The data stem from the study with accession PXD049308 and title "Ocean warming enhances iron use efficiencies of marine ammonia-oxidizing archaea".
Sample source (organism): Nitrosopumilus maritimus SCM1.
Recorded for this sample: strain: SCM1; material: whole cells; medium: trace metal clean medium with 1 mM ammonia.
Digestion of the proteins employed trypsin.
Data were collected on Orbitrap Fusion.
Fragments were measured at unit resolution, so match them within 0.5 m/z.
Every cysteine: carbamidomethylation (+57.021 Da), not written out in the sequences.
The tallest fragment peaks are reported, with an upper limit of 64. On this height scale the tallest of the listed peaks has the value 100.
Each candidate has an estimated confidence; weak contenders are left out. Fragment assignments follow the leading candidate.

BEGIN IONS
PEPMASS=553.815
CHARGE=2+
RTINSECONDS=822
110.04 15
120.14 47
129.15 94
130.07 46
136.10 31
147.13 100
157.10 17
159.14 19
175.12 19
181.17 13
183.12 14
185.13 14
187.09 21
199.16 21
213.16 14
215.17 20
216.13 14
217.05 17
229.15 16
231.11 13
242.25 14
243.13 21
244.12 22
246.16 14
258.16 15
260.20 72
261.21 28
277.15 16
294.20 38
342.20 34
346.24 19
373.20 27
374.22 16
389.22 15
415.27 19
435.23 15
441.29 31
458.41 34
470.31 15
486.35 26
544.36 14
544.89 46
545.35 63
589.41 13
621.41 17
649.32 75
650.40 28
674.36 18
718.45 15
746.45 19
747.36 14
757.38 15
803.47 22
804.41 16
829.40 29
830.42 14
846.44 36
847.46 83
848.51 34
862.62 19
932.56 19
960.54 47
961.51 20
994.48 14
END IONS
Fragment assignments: y1 = 147.13; y2 = 260.20; y4 = 458.41; y5 = 621.41; b2 = 258.16; b3 = 373.20; b4 = 486.35; b5 = 649.32; b6 = 746.45; b7 = 847.46; b8 = 960.54; y2-18 = 242.25; b7-18 = 829.40; a1 = 129.15; a6 = 718.45; y8-18 or a8 = 932.56; parent-18^2 = 544.89; imm Y = 136.10; b5+i = 650.40; b7+i = 848.51; b8+i = 961.51
Proposed sequence: RTDIYPTLK [99%]
Mods: none | Calculated monoisotopic mass: 1105.6132 Da | Share of listed intensity explained: 48% | Bond coverage: 7 of 8 | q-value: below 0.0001 | Source protein: Nitrilase/cyanide hydratase and apolipoprotein N-acyltransferase (Nmar_1633, A9A651) | Protein positions: 259-267 | Organism: Nitrosopumilus maritimus | Precursor neutral mass: 1105.615 Da | Order not shown by the fragments: R1-T2